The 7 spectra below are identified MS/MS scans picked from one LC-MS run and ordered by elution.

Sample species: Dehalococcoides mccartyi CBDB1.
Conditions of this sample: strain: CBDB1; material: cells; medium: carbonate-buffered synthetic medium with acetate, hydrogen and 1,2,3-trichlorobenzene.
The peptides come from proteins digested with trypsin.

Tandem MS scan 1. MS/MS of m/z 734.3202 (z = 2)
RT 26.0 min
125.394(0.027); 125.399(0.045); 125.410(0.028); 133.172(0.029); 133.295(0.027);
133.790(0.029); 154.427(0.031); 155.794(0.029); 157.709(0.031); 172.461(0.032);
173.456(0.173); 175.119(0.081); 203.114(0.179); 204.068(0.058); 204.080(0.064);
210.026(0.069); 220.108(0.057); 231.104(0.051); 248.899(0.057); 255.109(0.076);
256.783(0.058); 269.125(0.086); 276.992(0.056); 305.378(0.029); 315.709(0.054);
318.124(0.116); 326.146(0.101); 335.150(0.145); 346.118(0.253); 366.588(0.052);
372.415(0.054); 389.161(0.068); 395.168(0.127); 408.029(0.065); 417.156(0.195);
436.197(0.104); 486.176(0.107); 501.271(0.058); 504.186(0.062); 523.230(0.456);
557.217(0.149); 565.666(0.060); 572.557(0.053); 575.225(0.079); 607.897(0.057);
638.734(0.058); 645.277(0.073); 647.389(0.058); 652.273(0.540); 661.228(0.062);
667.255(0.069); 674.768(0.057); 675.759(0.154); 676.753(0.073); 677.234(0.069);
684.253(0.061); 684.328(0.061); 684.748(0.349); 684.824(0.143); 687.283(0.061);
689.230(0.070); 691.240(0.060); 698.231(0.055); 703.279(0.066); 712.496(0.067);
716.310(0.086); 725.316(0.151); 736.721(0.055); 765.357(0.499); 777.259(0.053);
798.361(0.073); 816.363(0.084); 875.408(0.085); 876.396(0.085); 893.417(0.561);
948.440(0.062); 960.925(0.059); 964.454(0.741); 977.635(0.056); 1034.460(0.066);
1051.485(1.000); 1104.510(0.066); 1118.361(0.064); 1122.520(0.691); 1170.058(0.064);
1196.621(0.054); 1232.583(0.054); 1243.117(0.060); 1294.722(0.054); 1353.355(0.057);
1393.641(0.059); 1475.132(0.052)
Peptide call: AGGC(+57.02)ASAQLESTC(+57.02)R [very strong]
Fragment assignments: 175.119 y1, 318.124 y2-NH3, 335.150 y2, 346.118 b4, 389.161 a5, 417.156 b5, 436.197 y3, 486.176 b6-H2O, 504.186 b6, 523.230 y4, 557.217 b7-H2O, 575.225 b7, 652.273 y5, 703.279 b8, 725.316 precursor-H2O++, 765.357 y6, 798.361 b9-H2O, 816.363 b9, 875.408 y7-H2O, 876.396 y7-NH3, 893.417 y7, 964.454 y8, 1034.460 y9-NH3, 1051.485 y9, 1104.510 y10-H2O, 1122.520 y10

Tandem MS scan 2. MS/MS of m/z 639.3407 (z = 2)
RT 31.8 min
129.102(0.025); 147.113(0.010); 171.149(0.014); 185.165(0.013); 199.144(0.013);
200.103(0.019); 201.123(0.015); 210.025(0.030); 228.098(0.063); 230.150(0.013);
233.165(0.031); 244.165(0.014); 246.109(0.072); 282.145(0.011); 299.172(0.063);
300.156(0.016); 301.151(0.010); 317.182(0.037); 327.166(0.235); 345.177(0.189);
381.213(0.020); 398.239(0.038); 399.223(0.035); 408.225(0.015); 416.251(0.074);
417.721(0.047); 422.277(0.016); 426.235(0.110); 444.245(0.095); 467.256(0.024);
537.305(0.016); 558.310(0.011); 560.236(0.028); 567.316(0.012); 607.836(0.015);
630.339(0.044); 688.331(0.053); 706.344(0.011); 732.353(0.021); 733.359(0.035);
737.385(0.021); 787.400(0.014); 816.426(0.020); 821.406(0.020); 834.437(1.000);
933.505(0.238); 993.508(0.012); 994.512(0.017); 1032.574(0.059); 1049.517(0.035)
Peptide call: SGTVVPAEDFKK [very strong]
Fragment assignments: 129.102 y1-H2O, 147.113 y1, 171.149 int(VV-CO), 199.144 int(VV), 201.123 int(TV), 228.098 b3-H2O, 246.109 b3, 317.182 a4, 327.166 b4-H2O, 345.177 b4, 416.251 a5, 417.721 y7++, 422.277 y3, 426.235 b5-H2O, 444.245 b5, 467.256 y8++, 537.305 y4, 558.310 y10-H2O++, 560.236 int(PAEDF), 567.316 y10++, 630.339 precursor-H2O++, 688.331 int(PAEDFK), 737.385 y6, 816.426 y7-H2O, 834.437 y7, 933.505 y8, 1032.574 y9

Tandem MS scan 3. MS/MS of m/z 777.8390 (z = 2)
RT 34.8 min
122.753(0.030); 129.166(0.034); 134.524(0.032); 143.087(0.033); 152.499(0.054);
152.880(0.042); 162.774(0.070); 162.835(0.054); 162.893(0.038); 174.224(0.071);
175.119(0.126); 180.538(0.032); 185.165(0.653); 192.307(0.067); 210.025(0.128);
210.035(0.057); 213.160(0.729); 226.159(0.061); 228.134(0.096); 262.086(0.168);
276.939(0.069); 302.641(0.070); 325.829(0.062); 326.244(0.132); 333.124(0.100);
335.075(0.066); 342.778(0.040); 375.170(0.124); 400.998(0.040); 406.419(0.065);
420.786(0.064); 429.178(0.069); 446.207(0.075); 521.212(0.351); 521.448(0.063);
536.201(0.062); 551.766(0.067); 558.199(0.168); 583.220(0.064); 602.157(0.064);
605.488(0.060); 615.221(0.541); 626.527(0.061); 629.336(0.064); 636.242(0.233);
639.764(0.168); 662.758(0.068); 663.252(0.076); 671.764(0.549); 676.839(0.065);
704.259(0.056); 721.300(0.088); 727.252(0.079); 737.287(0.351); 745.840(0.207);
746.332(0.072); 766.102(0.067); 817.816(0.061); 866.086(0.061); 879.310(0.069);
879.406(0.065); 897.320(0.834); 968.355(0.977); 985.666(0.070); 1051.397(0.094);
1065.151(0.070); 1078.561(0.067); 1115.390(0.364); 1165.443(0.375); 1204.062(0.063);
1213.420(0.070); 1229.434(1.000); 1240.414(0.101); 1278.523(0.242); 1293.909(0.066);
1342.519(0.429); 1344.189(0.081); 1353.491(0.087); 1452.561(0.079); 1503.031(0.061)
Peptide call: IVINM(+15.99)AC(+57.02)TDC(+57.02)GER [very strong]
Fragment assignments: 175.119 y1, 185.165 a2, 213.160 b2, 228.134 int(IN), 262.086 int(NM(+15.99)), 326.244 b3, 333.124 int(NM(+15.99)A), 375.170 int(INM(+15.99)), 446.207 int(INM(+15.99)A), 521.212 y4, 558.199 y9++, 583.220 y10-CH4SO++, 615.221 y10++, 636.242 y5, 639.764 y11-CH4SO++, 662.758 y11-H2O++, 663.252 y11-NH3++, 671.764 y11++, 721.300 y12++, 737.287 y6, 745.840 precursor-CH4SO++, 879.310 y7-H2O, 897.320 y7, 968.355 y8, 1051.397 y9-CH4SO, 1115.390 y9, 1165.443 y10-CH4SO, 1229.434 y10, 1278.523 y11-CH4SO, 1342.519 y11

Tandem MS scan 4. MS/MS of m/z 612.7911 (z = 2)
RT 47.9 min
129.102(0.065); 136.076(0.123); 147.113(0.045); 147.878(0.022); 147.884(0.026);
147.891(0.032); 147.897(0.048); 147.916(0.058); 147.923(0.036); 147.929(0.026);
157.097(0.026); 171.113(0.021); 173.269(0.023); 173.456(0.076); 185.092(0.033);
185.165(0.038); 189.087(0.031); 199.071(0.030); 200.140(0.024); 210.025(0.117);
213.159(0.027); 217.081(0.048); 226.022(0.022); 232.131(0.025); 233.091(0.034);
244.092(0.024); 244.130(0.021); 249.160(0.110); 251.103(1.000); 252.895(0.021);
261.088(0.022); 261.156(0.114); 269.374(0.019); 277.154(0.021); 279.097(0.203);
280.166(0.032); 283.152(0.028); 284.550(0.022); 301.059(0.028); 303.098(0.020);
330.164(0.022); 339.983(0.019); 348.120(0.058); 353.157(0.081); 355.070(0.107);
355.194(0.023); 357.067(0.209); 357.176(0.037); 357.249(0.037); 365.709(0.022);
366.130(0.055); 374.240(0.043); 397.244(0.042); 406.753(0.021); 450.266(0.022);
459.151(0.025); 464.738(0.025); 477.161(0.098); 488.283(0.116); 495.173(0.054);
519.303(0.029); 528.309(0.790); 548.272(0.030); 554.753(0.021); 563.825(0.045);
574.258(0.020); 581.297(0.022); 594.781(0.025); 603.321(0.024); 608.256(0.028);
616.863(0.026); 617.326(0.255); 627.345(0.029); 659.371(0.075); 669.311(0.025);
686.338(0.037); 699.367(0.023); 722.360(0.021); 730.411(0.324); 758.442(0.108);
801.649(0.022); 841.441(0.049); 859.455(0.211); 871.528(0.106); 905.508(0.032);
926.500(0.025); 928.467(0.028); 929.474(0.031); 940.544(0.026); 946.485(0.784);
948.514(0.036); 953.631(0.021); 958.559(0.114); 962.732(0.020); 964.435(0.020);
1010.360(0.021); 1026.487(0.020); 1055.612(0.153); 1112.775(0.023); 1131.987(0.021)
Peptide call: DYSEIENINK [very strong]
Fragment assignments: 129.102 y1-H2O, 136.076 imm(Y), 147.113 y1, 189.087 int(SE-CO), 199.071 int(SE-H2O), 217.081 int(SE), 244.092 int(EN), 244.130 y2-NH3, 251.103 a2, 261.088 b2-H2O, 261.156 y2, 279.097 b2, 330.164 int(SEI), 348.120 b3-H2O, 357.176 int(IEN), 365.709 y6++, 366.130 b3, 374.240 y3, 464.738 y8-H2O++, 477.161 b4-H2O, 488.283 y4, 495.173 b4, 608.256 b5, 617.326 y5, 730.411 y6, 841.441 y7-H2O, 859.455 y7, 928.467 y8-H2O, 929.474 y8-H2O isotope, 946.485 y8, 964.435 b8
Likely co-fragmented peptide: VAPSLVNSTPIK (2+, m/z 613.36): 171.113 b2, 357.249 y3, 659.371 y6, 758.442 y7, 871.528 y8, 958.559 y9, 1055.612 y10

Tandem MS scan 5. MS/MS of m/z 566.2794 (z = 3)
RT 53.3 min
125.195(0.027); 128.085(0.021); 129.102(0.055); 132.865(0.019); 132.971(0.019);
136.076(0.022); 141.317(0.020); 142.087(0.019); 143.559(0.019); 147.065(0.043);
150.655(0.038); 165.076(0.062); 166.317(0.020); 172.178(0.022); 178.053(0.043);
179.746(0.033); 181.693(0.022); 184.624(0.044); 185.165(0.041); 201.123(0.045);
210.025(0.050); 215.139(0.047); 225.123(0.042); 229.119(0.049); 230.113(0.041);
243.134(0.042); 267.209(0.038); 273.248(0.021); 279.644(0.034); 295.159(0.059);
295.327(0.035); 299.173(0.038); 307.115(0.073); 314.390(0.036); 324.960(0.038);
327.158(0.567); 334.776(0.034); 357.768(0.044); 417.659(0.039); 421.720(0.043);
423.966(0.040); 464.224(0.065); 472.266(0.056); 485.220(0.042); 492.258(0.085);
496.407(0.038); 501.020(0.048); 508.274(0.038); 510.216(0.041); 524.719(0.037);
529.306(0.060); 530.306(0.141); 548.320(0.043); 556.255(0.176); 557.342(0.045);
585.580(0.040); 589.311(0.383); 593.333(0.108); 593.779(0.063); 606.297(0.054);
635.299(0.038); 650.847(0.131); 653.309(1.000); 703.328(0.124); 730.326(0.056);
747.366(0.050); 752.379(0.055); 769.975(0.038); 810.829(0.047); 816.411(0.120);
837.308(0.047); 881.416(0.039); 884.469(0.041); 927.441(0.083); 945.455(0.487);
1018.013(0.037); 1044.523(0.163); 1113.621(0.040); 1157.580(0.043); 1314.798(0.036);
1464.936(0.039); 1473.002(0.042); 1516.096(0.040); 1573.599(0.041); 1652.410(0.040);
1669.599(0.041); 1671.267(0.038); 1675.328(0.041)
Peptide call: SKTQEELEVPSFM(+15.99)R [strong]
Fragment assignments: 201.123 int(EV-CO), 215.139 int(EL-CO), 225.123 int(EL-H2O), 229.119 int(EV), 230.113 int(TQ), 243.134 int(EL), 295.159 y5-CH4SO++, 299.173 b3-H2O, 327.158 y5++, 464.224 b8-H2O++, 492.258 y4-CH4SO, 556.255 y4, 589.311 y5-CH4SO, 606.297 b11-NH3++, 635.299 y5-H2O, 653.309 y5, 703.328 b6, 752.379 y6, 816.411 b7, 881.416 y7, 927.441 b8-H2O, 945.455 b8, 1044.523 b9

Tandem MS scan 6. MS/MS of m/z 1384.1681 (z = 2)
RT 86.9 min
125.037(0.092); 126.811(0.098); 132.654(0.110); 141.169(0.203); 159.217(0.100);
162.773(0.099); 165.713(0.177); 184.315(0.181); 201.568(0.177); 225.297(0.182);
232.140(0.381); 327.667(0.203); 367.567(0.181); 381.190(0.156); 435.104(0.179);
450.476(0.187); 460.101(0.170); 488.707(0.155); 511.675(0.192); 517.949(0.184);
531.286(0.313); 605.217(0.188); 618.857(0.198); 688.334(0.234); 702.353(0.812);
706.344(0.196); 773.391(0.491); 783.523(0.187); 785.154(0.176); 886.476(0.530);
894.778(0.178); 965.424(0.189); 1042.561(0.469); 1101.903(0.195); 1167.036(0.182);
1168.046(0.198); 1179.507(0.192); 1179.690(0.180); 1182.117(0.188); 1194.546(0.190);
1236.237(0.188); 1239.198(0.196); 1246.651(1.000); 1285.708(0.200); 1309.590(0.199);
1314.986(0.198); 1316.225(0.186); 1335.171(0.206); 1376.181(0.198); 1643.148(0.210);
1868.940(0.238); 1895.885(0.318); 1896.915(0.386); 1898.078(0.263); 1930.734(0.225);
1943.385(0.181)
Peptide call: TLGYDGVGSDASANNVGFGVLAGNGELGR [strong]
Fragment assignments: 232.140 y2, 531.286 y5, 688.334 b7-H2O, 702.353 y7, 706.344 b7, 773.391 y8, 886.476 y9, 965.424 b10, 1042.561 y11, 1194.546 b13, 1246.651 y13

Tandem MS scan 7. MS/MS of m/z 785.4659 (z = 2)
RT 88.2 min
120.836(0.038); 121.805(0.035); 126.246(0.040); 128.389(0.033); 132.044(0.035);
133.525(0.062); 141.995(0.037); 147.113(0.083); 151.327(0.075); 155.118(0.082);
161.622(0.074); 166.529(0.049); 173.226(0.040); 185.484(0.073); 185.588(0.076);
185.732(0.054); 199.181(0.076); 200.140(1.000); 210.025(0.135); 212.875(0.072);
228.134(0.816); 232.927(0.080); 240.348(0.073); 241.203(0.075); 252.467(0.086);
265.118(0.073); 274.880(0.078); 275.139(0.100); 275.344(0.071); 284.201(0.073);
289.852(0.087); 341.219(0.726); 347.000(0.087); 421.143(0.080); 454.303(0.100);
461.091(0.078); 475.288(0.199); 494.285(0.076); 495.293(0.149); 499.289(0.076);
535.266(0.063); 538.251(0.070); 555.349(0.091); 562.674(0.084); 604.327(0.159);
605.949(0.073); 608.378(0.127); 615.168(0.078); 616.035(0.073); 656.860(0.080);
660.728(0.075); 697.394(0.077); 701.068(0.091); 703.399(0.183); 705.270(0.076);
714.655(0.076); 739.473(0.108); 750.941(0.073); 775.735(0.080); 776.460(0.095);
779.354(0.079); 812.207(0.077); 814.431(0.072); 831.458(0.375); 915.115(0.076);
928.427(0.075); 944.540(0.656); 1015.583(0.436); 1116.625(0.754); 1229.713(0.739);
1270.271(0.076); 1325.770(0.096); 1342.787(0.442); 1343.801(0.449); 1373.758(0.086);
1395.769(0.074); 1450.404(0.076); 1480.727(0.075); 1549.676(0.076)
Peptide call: NIILTAIQVENLTK [very strong]
Fragment assignments: 147.113 y1, 200.140 a2, 228.134 b2, 341.219 b3, 454.303 b4, 475.288 y4, 499.289 y9-H2O++, 555.349 b5, 604.327 y5, 608.378 b6-H2O, 703.399 y6, 739.473 b7, 776.460 precursor-H2O++, 814.431 y7-NH3, 831.458 y7, 944.540 y8, 1015.583 y9, 1116.625 y10, 1229.713 y11, 1325.770 y12-NH3, 1342.787 y12, 1343.801 y12 isotope